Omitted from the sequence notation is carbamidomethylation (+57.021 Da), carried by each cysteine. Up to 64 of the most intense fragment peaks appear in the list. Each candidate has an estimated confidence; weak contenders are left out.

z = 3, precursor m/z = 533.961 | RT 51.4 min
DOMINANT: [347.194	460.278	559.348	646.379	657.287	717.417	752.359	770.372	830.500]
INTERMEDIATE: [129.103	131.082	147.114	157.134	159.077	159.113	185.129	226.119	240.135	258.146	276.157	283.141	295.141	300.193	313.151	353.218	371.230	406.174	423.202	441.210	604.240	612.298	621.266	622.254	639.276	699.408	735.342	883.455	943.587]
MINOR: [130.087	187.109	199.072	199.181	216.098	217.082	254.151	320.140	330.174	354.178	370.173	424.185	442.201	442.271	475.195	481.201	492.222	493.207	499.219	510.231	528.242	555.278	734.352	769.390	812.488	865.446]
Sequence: SAGPQSQ[Deamidated]LLASVIAEK, confident, 99%
Molecular formula: C69H118N18O25 | Theoretical neutral mass: 1598.8516 Da | Bond coverage: 14 of 15 | Observed mass: 1598.861 Da
Peaks accounted for: 129.10 [y1-H2O], 130.09 [y1-NH3], 131.08 [a2], 147.11 [y1], 157.13 [internal LA-CO], 159.08 [b2], 159.11 [internal SV-CO], 185.13 [internal LA], 187.11 [internal SV], 199.07 [internal SQ[Deamidated]-H2O], 216.10 [b3], 217.08 [internal SQ[Deamidated]], 226.12 [internal PQ], 258.15 [y2-H2O], 276.16 [y2], 283.14 [internal GPQ], 295.14 [b4-H2O], 300.19 [internal SVI], 313.15 [b4], 347.19 [y3], 354.18 [internal AGPQ], 370.17 [internal GPQS], 371.23 [internal LASV], 423.20 [b5-H2O], 424.19 [b5-NH3], 441.21 [b5], 442.27 [y4-H2O], 460.28 [y4], 510.23 [b6-H2O], 528.24 [b6], 555.28 [internal PQSQ[Deamidated]L], 559.35 [y5], 639.28 [b7-H2O], 646.38 [y6], 657.29 [b7], 699.41 [y7-H2O], 717.42 [y7], 752.36 [b8-H2O], 770.37 [b8], 812.49 [y8-H2O], 830.50 [y8], 865.45 [b9-H2O], 883.46 [b9], 943.59 [y9]

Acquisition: Species sampled: Homo sapiens. Digest: trypsin. Note that fragmentation was by HCD.